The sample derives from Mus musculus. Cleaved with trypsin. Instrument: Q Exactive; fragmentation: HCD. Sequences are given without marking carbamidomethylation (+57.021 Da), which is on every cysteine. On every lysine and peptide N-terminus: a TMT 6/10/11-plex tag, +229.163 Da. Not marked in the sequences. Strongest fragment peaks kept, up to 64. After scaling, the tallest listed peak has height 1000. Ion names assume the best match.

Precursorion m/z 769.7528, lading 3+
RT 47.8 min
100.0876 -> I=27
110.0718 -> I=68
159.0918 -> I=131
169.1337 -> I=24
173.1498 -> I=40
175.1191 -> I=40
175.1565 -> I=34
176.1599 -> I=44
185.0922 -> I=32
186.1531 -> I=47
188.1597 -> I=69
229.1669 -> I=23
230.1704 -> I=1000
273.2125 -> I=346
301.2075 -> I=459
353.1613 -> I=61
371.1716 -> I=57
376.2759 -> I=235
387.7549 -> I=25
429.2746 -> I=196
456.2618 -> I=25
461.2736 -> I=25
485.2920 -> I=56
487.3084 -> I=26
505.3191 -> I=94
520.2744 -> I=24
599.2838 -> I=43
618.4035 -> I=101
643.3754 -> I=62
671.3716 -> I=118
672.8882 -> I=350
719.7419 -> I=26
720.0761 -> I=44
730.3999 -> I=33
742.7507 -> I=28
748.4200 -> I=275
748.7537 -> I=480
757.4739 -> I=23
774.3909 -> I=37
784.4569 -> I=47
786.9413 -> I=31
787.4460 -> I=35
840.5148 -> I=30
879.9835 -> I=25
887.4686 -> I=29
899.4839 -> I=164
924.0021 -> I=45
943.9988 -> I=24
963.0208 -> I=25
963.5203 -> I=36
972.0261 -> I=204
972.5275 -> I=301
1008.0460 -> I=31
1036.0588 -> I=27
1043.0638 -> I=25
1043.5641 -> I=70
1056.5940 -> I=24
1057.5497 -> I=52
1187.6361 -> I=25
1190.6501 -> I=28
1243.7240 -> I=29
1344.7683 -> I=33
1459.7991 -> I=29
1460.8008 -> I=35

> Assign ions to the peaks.
mz,ion
159.0918,W immonium
230.1704,whole tag
273.2125,a1+
301.2075,b1+
353.1613,PSW-H2O internal
371.1716,PSW internal
376.2759,y1+
387.7549,y4++
429.2746,y5-CH4SO++
461.2736,y5++
485.2920,b3+
487.3084,y2-H2O+
505.3191,y2+
599.2838,PSWID internal
618.4035,y3+
643.3754,a4+
671.3716,b4+
748.4200,parent-CH4SO+++
748.7537,parent-CH4SO+++ iso1
757.4739,y4-NH3+
784.4569,b5+
899.4839,b6+
1057.5497,b8+
1243.7240,y9-CH4SO+
1344.7683,y10-CH4SO+
1459.7991,y11-CH4SO+
1460.8008,y11-CH4SO+ iso1

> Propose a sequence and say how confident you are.
APSWIDTGLSEM[Oxidation]RLEK
Conf.: 99%
Lower-ranked matches: nothing close